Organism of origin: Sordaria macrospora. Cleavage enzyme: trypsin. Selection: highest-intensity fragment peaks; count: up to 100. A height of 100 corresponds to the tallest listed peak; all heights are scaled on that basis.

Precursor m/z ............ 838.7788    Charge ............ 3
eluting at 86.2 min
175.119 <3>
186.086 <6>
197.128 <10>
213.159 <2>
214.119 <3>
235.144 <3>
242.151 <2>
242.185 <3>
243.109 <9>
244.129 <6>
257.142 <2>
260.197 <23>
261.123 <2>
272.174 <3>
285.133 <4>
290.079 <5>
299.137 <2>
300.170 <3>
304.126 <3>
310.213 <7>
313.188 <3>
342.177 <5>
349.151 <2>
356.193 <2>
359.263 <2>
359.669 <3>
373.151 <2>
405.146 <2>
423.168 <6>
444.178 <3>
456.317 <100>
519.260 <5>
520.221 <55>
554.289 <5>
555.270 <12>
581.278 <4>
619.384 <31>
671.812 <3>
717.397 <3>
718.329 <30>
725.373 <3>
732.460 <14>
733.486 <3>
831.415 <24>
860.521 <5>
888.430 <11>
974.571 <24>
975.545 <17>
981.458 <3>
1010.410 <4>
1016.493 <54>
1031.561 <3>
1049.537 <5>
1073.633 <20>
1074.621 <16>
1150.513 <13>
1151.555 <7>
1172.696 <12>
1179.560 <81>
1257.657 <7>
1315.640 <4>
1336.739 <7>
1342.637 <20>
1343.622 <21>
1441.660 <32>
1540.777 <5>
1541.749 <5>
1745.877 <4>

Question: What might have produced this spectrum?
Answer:
  HFGVNYLGQYYVVNQLYPVLK - 0.99

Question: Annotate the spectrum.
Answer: y2 at 260.197, y3 at 359.263, y4 at 456.317, y5 at 619.384, y6 at 732.460, y7 at 860.521, y8 at 974.571, y9 at 1073.633, y10 at 1172.696, b2 at 285.133, b5 at 555.270, b6 at 718.329, b6(2+) at 359.669, b7 at 831.415, b8 at 888.430, b9 at 1016.493, b10 at 1179.560, b11 at 1342.637, b11(2+) at 671.812, b13 at 1540.777, y2-H2O at 242.185, b10-H2O(2+) at 581.278, a2 at 257.142, a10 at 1151.555, precursor(2+) at 1257.657, int GQ at 186.086, int PV at 197.128, int VL at 213.159, int VN at 214.119, int QL at 242.151, int NQ at 243.109, int YP at 261.123, int PVL at 310.213, int VVN at 313.188, int VNQ at 342.177, int GQY at 349.151, int NQL at 356.193

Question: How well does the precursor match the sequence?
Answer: From the calculated m/z, 838.7775, an error of +1.5 ppm follows.

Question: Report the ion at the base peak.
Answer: The ion y4 accounts for m/z 456.317: the last 4 residues (PVLK), charge 1+.